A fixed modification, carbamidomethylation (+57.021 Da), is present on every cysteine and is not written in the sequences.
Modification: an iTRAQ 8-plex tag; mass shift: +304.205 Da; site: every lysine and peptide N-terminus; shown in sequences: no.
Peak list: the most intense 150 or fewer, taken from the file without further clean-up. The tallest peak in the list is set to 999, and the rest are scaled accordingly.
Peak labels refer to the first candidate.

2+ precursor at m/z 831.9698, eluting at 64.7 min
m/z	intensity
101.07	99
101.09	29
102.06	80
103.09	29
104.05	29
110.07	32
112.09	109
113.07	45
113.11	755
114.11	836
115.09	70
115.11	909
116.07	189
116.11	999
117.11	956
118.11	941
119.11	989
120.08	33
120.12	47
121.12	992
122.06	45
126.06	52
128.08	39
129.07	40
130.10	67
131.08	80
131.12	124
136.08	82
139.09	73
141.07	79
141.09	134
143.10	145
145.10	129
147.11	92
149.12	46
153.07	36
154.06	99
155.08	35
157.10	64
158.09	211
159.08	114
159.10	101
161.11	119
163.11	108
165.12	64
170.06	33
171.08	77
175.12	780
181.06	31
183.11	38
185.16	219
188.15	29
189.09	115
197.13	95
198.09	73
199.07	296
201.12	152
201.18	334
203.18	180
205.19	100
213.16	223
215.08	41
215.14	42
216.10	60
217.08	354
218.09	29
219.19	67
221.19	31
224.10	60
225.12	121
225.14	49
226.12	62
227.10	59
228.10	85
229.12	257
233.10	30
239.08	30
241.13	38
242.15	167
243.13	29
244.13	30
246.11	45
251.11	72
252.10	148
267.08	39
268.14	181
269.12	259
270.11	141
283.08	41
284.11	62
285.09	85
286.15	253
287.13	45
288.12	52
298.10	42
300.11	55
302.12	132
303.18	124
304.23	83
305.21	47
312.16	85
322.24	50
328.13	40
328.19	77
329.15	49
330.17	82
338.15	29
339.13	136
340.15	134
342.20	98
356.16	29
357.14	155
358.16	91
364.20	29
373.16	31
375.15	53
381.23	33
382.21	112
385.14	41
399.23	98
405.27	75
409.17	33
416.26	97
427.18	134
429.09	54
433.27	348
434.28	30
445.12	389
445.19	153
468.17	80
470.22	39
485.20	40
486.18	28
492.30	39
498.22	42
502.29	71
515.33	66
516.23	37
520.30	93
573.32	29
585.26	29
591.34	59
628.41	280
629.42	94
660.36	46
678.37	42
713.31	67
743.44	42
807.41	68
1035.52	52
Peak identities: 175.12 is y1, 303.18 is y2, 416.26 is y3, 515.33 is y4, 628.41 is y5, 743.44 is y6, 433.27 is b1, 520.30 is b2, 591.34 is b3, 678.37 is b4, 807.41 is b5, 1035.52 is b7, 158.09 is y1-NH3, 286.15 is y2-NH3, 399.23 is y3-NH3, 502.29 is b2-H2O, 573.32 is b3-H2O, 660.36 is b4-H2O, 405.27 is a1, 492.30 is a2, 228.10 is internal-SAS-H2O, 246.11 is internal-SAS, 270.11 is internal-ASE-H2O, 288.12 is internal-ASE, 312.16 is internal-SEL-H2O, 328.19 is internal-DLV, 330.17 is internal-SEL, 340.15 is internal-ELD-H2O, 342.20 is internal-LDL, 358.16 is internal-ELD, 375.15 is internal-SASE, 445.19 is internal-SELD, 101.07 is immonium Q, 102.06 is immonium E, 112.09 is immonium R-NH3, 305.21 is cleaved tag, 113.11 is tag reporter, 114.11 is tag reporter, 115.11 is tag reporter, 116.11 is tag reporter, 117.11 is tag reporter, 118.11 is tag reporter, 119.11 is tag reporter, 120.12 is tag reporter, 121.12 is tag reporter, 434.28 is b1 13C, 629.42 is y5 13C
Candidates:
1. QSASELDLVLQR	high, 99%
Formula: C64[13C]7H123N20[15N]O24
Monoisotopic mass: 1661.9255 Da
Precursor error: -0.3 ppm
Share of listed intensity explained: 57%
Bond coverage: 11 of 11
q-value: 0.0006
Neutral mass: 1661.925 Da
Order taken from the database: none

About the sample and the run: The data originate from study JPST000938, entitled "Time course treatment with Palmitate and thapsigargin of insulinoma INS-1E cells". Source species: Rattus rattus. Sample details: material: INS-1E insulinoma cells; strain: INS-1E. Enzyme used for proteolysis: trypsin. The mass spectrometer used was LTQ Orbitrap Velos, with HCD as the fragmentation method.